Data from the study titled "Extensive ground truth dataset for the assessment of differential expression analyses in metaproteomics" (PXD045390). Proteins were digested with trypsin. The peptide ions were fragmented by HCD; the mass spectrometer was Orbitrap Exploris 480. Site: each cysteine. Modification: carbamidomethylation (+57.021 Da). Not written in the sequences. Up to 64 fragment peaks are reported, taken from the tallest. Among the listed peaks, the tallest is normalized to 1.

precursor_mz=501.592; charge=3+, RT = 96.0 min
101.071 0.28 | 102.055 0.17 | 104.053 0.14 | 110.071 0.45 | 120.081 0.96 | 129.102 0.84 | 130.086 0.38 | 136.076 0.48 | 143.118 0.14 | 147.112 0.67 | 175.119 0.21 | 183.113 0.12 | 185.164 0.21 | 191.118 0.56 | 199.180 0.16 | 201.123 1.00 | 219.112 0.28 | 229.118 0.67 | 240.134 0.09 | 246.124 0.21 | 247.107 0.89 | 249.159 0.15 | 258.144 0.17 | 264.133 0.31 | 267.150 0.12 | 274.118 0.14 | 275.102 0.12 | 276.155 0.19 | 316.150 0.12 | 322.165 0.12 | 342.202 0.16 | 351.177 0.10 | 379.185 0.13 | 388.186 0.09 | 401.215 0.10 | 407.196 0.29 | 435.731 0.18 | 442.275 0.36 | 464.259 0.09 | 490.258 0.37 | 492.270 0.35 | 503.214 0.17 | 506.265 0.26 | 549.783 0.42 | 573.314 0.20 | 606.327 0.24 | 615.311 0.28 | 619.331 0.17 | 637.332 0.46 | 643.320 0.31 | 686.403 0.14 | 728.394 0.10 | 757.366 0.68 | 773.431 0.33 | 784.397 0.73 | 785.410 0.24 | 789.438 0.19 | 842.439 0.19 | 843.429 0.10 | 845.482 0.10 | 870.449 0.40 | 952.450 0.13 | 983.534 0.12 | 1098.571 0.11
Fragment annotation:
- y1 +K, 147.112
- y2 +E, 276.155
- y3 +M, 407.196
- y4 +V, 506.265
- y5 +H, 643.320
- y5²⁺, 322.165
- y6 +N, 757.366
- y6²⁺, 379.185
- y7 +L, 870.449
- y7²⁺, 435.731
- y8 +L, 983.534
- y8²⁺, 492.270
- y9 +D, 1098.571
- y9²⁺, 549.783
- y10²⁺ +L, 606.327
- y1-H2O, 129.102
- y1-NH3, 130.086
- y2-H2O, 258.144
- b2-H2O, 274.118
- b2-NH3, 275.102
- b3-NH3, 388.186
- b4-NH3, 503.214
- b5-H2O, 615.311
- b6-H2O, 728.394
- b7-H2O, 842.439
- b7-NH3, 843.429
- b8-H2O²⁺, 490.258
- a1, 101.071
- a2, 264.133
- internal-LDL, 342.202
- internal-NHV, 351.177
- internal-LNHV, 464.259
- imm E, 102.055
- imm M, 104.053
- imm H, 110.071
- imm Y, 136.076
Sequence: QYLDLLNHVMEK
Estimated probability: 99%
PTMs: none
Formula: C67H107N17O20S
Bonds covered: 10 of 11
Measured neutral mass: 1501.754 Da
Probable second peptide in the scan: DLSLMPAVR (2+, m/z 501.28): y1 175.119, b2 229.118, b3 316.150, y4 442.275, y5 573.314, y6 686.403, y7 773.431